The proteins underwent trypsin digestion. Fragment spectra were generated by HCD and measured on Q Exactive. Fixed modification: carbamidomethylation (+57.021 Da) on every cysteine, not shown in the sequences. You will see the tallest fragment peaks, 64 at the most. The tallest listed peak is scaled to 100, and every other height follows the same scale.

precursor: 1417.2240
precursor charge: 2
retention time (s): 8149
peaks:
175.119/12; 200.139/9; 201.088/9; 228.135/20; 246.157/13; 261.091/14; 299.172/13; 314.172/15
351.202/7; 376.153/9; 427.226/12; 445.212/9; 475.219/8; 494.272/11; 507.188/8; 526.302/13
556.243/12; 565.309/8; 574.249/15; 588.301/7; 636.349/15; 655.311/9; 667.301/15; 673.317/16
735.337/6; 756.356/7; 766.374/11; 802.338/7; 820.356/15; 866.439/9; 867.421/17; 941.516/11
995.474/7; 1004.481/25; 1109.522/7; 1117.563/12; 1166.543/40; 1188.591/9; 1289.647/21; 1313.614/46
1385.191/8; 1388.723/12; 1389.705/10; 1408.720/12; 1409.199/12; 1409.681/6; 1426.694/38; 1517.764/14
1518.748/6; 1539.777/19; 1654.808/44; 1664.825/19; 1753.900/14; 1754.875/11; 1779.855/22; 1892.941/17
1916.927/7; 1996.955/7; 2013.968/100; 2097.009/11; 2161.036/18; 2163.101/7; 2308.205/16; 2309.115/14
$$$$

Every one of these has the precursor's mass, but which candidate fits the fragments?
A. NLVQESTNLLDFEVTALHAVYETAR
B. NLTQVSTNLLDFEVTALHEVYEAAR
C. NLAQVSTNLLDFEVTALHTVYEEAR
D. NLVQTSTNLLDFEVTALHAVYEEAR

Choose C, NLAQVSTNLLDFEVTALHTVYEEAR. The b and y ions that match come to 4 for A, 3 for B, 19 for C and 5 for D.

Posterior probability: 0.99
Peak assignments: 175.119 = y(1), 246.157 = y(2), 667.301 = y(5), 766.374 = y(6), 867.421 = y(7), 1004.481 = y(8), 1117.563 = y(9), 1188.591 = y(10), 1289.647 = y(11), 1388.723 = y(12), 1517.764 = y(13), 1664.825 = y(14), 1779.855 = y(15), 1892.941 = y(16), 228.135 = b(2), 299.172 = b(3), 427.226 = b(4), 526.302 = b(5), 941.516 = b(9), 200.139 = a(2), 1408.720 = precursor-NH3++
Further peaks fit a co-eluting peptide: EALM[Oxidation]EVMPYVDILFGNETEAATFAR (2+), giving 201.088 = b(2), 314.172 = b(3), 494.272 = y(4), 565.309 = y(5), 636.349 = y(6), 820.356 = b(7), 866.439 = y(8), 995.474 = y(9), 1109.522 = y(10), 1166.543 = y(11), 1313.614 = y(12), 1426.694 = y(13), 1539.777 = y(14), 1654.808 = y(15)